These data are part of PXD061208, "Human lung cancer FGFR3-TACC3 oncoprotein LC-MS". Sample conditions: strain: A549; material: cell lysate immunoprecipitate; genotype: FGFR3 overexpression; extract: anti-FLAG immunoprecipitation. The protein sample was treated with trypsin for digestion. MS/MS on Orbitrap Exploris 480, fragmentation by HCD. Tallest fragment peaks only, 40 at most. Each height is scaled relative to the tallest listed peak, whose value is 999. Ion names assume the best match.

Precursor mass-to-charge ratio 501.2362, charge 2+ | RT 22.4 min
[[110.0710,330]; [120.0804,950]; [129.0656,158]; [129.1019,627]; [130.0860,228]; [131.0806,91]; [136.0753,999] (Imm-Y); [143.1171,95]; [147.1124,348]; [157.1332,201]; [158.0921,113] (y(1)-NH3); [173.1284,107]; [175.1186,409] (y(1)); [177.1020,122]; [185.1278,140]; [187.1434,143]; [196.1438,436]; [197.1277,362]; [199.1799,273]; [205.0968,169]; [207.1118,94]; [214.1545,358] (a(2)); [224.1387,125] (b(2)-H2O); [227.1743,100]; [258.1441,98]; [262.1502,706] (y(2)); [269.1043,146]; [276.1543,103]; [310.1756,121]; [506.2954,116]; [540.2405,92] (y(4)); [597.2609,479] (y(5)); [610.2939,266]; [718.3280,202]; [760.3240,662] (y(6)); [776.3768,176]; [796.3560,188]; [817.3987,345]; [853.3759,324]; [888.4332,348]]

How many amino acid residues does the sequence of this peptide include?
Residues: 8.

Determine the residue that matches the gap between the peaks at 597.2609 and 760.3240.
The gap amounts to 163.0631; the matching residue is tyrosine (Y) at residue mass 163.0633.

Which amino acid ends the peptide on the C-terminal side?
Arginine (R).

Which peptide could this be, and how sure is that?
QIYGYDSR
P(correct): 0.99
Other possibilities: none

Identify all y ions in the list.
y1, y2, y4, y5 and y6.

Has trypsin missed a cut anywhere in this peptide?
No missed cleavages.

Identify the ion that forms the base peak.
mz=136.0753; ion=Imm-Y; description=the immonium ion of tyrosine

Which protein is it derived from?
Serine protease 23 (PRSS23, O95084), residues 129 to 136.